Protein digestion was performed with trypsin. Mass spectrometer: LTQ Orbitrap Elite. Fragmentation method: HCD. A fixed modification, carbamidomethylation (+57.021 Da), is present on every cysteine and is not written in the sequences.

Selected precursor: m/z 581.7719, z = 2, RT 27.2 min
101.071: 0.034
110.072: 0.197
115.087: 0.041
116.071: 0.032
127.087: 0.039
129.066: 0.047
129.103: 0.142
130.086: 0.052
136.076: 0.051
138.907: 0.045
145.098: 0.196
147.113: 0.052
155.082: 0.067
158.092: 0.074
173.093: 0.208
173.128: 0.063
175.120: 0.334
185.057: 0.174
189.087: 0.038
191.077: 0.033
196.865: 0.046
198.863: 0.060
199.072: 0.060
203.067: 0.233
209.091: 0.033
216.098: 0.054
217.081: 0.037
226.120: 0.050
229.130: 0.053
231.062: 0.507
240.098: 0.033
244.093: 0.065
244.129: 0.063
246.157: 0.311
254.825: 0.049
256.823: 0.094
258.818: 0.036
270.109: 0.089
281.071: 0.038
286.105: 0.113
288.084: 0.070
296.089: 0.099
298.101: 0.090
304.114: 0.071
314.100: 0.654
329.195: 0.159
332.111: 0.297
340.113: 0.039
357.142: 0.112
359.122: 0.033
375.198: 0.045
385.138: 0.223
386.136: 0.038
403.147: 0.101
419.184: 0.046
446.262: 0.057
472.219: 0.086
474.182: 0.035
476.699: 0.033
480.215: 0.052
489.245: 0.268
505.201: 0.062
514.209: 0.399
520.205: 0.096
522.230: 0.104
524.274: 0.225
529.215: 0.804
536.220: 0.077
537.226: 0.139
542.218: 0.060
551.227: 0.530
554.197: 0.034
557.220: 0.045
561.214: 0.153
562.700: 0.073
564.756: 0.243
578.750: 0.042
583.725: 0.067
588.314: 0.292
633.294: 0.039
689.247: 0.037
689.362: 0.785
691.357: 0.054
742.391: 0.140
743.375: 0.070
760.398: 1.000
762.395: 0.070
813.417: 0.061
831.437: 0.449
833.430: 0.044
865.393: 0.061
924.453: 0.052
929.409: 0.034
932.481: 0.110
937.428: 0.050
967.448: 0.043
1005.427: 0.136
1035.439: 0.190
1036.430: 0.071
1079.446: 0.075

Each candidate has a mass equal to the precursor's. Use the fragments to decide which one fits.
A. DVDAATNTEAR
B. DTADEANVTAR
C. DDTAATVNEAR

Select C (DDTAATVNEAR). Matched b and y ions: 3 for A, 5 for B and 13 for C.

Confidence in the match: 99%
Labelled peaks:
175.12	y1
246.16	y2
375.20	y3
489.25	y4
588.31	y5
689.36	y6
760.40	y7
831.44	y8
932.48	y9
231.06	b2
332.11	b3
403.15	b4
474.18	b5
158.09	y1-NH3
229.13	y2-NH3
472.22	y4-NH3
742.39	y7-H2O
743.38	y7-NH3
314.10	b3-H2O
385.14	b4-H2O
557.22	b6-H2O
203.07	a2
304.11	a3
145.10	int. TA-CO
155.08	int. TA-H2O
173.09	int. TA
189.09	int. DT-CO
199.07	int. DT-H2O
216.10	int. NE-CO
217.08	int. DT
226.12	int. TAA-H2O
244.09	int. NE
244.13	int. TAA